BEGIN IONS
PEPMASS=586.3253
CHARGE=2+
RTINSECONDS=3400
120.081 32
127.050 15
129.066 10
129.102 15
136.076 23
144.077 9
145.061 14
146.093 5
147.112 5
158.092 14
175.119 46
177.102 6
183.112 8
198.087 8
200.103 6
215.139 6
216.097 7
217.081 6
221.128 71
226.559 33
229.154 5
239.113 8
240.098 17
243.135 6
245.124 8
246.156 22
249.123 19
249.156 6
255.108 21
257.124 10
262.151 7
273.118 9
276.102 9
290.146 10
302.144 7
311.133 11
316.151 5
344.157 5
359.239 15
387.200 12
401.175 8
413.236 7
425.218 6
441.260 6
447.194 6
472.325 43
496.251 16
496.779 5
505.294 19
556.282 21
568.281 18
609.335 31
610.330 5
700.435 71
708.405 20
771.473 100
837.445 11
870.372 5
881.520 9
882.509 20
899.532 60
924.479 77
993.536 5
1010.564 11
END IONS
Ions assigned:
127.05,b2-H2O
145.06,b2
158.09,y1-NH3
175.12,y1
198.09,SQ-H2O internal
200.10,QA internal
216.10,SQ internal
245.12,a3
246.16,y2
255.11,b3-H2O
257.12,QQ internal
273.12,b3
344.16,SQQ internal
359.24,y3
401.18,b4
413.24,ALDL internal
441.26,y8-H2O^2
472.33,y4
505.29,y9-H2O^2
700.44,y6
771.47,y7
881.52,y8-H2O
882.51,y8-NH3
899.53,y8
1010.56,y9-NH3
Top hit: GSQQALDLIAR (prob. 99%)
Mods: none
Elemental formula: C49H86N16O17
Calculated monoisotopic mass: 1170.6357 Da
Intensity explained: 49%
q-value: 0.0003
Protein: PLP-dependent aminotransferase family protein (CBS1_01045, A0ABX5QUP2)
Protein positions: 103-113
Species: Fervidobacterium changbaicum
Neutral mass: 1170.636 Da
Termini: one end was not made by the enzyme

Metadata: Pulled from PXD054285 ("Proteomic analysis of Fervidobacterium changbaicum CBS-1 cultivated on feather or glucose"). Derived from Fervidobacterium changbaicum. Enzymatic digestion was performed using trypsin. Acquisition was done on Orbitrap Exploris 480.